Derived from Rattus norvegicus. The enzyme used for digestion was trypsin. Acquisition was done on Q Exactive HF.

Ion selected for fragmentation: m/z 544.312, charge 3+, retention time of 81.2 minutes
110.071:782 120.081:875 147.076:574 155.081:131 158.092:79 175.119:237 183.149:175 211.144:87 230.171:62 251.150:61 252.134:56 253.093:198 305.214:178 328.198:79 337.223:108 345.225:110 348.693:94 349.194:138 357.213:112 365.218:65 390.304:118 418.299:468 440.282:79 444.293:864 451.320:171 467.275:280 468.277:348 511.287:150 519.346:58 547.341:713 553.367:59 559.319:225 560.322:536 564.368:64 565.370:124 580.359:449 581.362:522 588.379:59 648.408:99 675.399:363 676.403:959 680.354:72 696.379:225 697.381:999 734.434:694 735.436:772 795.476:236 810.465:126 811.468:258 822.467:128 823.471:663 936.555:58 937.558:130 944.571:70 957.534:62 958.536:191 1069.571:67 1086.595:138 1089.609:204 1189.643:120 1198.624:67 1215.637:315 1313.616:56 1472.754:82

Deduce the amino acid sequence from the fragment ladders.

A precursor at m/z 544.312 with charge 3+ means a neutral mass of 1629.914 Da.

Reading from the C-terminal end, the y series starts at water plus a proton (19.018):
y1 175.119: +156.101 = R
y3 345.225: +170.106 = maybe A + V, or G + L/I; order not shown
y4 444.293: +99.068 = V
y5 559.319: +115.026 = D
y6 696.379: +137.060 = H
End of the y ladder to MH+: 934.54 = an open gap

b fragments, read from the N-terminus, starting with one proton (1.007):
b1 418.299: +417.292 = L/I with the terminal +304.21
b2 547.341: +129.042 = E
b3 675.399: +128.058 = Q
b4 822.467: +147.068 = F

The complement of y 696.379 lies 113.08 from b 822.467: L/I

Reading, N- to C-terminus: (+304.21)-LEQFLHDV[170.106]R (unresolved stretches are given as masses). L is written for L/I.

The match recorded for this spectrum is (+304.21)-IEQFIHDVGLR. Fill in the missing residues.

170.106 Da is GL, whose residues add up to 170.106.
Whole peptide: calculated 1629.916 Da, measured 1629.914.

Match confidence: 99%
What each peak is: 110.071 = imm H | 120.081 = imm F | 158.092 = y_1-NH3 | 175.119 = y_1 | 305.214 = whole tag | 328.198 = y_3-NH3 | 345.225 = y_3 | 348.693 = y_6++ | 390.304 = a_1 | 418.299 = b_1 | 444.293 = y_4 | 519.346 = a_2 | 547.341 = b_2 | 559.319 = y_5 | 675.399 = b_3 | 696.379 = y_6 | 822.467 = b_4